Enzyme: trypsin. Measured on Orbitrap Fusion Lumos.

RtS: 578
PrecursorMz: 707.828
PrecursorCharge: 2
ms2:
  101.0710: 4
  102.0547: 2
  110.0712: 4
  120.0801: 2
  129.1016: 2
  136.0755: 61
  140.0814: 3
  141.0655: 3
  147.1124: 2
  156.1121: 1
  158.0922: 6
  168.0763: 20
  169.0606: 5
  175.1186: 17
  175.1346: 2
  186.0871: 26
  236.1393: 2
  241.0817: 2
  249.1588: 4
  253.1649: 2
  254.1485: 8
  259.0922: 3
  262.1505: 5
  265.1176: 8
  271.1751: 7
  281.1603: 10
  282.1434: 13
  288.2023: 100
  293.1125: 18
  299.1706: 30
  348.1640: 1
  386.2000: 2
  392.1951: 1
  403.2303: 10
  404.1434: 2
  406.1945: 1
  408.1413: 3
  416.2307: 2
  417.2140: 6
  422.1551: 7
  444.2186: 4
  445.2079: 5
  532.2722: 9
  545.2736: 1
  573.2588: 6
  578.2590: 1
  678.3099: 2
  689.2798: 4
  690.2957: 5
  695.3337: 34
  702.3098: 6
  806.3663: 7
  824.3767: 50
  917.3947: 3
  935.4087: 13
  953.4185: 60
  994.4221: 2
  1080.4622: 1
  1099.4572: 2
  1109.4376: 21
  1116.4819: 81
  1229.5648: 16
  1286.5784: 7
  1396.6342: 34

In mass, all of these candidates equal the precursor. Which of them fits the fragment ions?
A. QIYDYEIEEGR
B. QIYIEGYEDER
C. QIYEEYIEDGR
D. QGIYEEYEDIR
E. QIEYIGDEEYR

Choice D, QGIYEEYEDIR. Count of matched b and y ions: 2 for A, 2 for B, 2 for C, 12 for D and 2 for E.

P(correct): 99%
Assignments: 288.2023 [y2] | 1116.4819 [y8] | 136.0755 [immonium Y] | 953.4185 [y7] | 824.3767 [y6] | 695.3337 [y5] | 299.1706 [b3] | 186.0871 [b2] | 1109.4376 [b9-H2O] | 168.0763 [b2-H2O] | 293.1125 [internal-YE] | 175.1186 [y1] | 1229.5648 [y9] | 935.4087 [y7-H2O] | 282.1434 [b3-NH3] | 281.1603 [b3-H2O] | 403.2303 [y3] | 532.2722 [y4] | 265.1176 [internal-YE-CO] | 806.3663 [y6-H2O] | 271.1751 [a3] | 422.1551 [internal-YEE] | 1286.5784 [y10] | 158.0922 [a2] | 702.3098 [b6-H2O] | 445.2079 [b4-NH3] | 169.0606 [b2-NH3] | 101.0710 [a1] | 444.2186 [b4-H2O] | 259.0922 [internal-EE] | 408.1413 [internal-YED] | 386.2000 [y3-NH3] | 404.1434 [internal-YEE-H2O] | 994.4221 [b8-H2O] | 102.0547 [immonium E] | 241.0817 [internal-EE-H2O] | 678.3099 [y5-NH3] | 1099.4572 [y8-NH3] | 406.1945 [internal-IYE]